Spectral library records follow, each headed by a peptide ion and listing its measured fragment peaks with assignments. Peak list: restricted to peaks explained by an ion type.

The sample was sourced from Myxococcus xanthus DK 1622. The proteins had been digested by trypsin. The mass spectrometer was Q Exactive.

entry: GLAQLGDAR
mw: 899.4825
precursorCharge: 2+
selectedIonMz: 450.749
moz: [84.045, 86.097, 101.071, 112.087, 143.118, 157.134, 158.092, 171.113, 175.119, 185.129, 200.103, 242.149, 244.093, 246.156, 321.172, 357.180, 418.204, 531.288, 642.320, 659.347, 730.383]
intensity: [15, 100, 18, 4, 85, 6, 6, 66, 30, 5, 34, 14, 4, 82, 7, 4, 32, 43, 9, 18, 27]
ion: ["imm. Q-NH3", "imm. L/I", "imm. Q", "imm. R-NH3", "a2+", "internal LA-CO", "y1-NH3+", "b2+", "y1+", "internal LA", "internal AQ", "b3+", "internal GDA", "y2+", "y6-H2O++", "y7-NH3++", "y4+", "y5+", "y6-NH3+", "y6+", "y7+"]
Confidence in the match: confident

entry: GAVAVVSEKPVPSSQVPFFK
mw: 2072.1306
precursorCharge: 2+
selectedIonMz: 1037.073
moz: [147.113, 171.113, 217.133, 228.134, 245.128, 270.181, 271.177, 276.170, 294.181, 299.171, 345.175, 370.245, 392.197, 398.240, 400.183, 441.250, 444.248, 469.314, 497.308, 499.250, 520.292, 538.302, 584.340, 596.303, 637.372, 680.886, 695.372, 713.384, 788.918, 823.466, 838.458, 923.506, 1028.567, 1135.623, 1232.667, 1360.764, 1436.785, 1489.806, 1535.844, 1576.838, 1675.908, 1774.984]
intensity: [4, 4, 5, 27, 16, 4, 6, 4, 23, 61, 3, 18, 8, 61, 4, 4, 4, 8, 20, 10, 3, 100, 6, 17, 7, 3, 21, 6, 4, 11, 5, 3, 4, 3, 62, 14, 6, 6, 24, 22, 15, 3]
ion: ["y1+", "internal AV", "internal PF-CO", "b3+", "internal PF", "internal VAV", "a4+", "y2-H2O+", "y2+", "b4+", "internal SEK", "a5+", "internal PFF", "b5+", "internal PSSQ", "y3+", "internal VSEK", "a6+", "b6+", "internal PSSQV", "y4-H2O+", "y4+", "b7+", "internal PVPSSQ", "y5+", "y12++", "b8-H2O+", "b8+", "y14++", "b9-H2O+", "y15++", "y17++", "parent-NH3++", "y10+", "y11+", "y12+", "b15+", "y13+", "b16+", "y14+", "y15+", "y16+"]
Confidence in the match: confident

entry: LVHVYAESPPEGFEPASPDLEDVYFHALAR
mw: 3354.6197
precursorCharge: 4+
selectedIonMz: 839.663
moz: [237.135, 246.157, 256.129, 284.123, 300.119, 324.155, 326.173, 350.219, 359.240, 381.177, 430.278, 449.287, 455.214, 468.208, 489.756, 498.761, 560.234, 567.337, 600.969, 612.353, 640.321, 657.286, 667.349, 683.388, 713.856, 714.408, 773.389, 807.897, 812.431, 816.904, 819.729, 852.424, 877.468, 881.451, 891.943, 899.466, 900.950, 956.467, 976.536, 996.510, 1091.563, 1180.569, 1220.607, 1279.632, 1333.694, 1448.718, 1545.770, 1555.740, 1632.805, 1800.892]
intensity: [11, 14, 38, 10, 10, 20, 8, 43, 12, 14, 27, 42, 8, 14, 9, 12, 9, 32, 21, 24, 12, 40, 15, 24, 9, 33, 67, 10, 35, 38, 23, 12, 54, 56, 12, 83, 100, 11, 25, 8, 37, 11, 33, 16, 14, 9, 46, 16, 9, 11]
ion: ["internal VH", "y2+", "internal PAS", "internal PEG", "internal SPD", "internal PPE", "internal PDL", "b3+", "y3+", "internal PPEG", "y4+", "b4+", "internal PDLE", "internal PASPD", "b9-H2O++", "b9++", "internal PEGFE", "y5+", "y16+++", "b5+", "b12++", "internal PPEGFE", "y11++", "b6+", "b13++", "y6+", "y13++", "y14-H2O++", "b7+", "y14++", "y22+++", "y15++", "y7+", "b8-H2O+", "y16-H2O++", "b8+", "y16++", "y17-H2O++", "y8+", "b9+", "y9+", "y21++", "y10+", "b12+", "y11+", "y12+", "y13+", "b14+", "y14+", "y16+"]
Confidence in the match: confident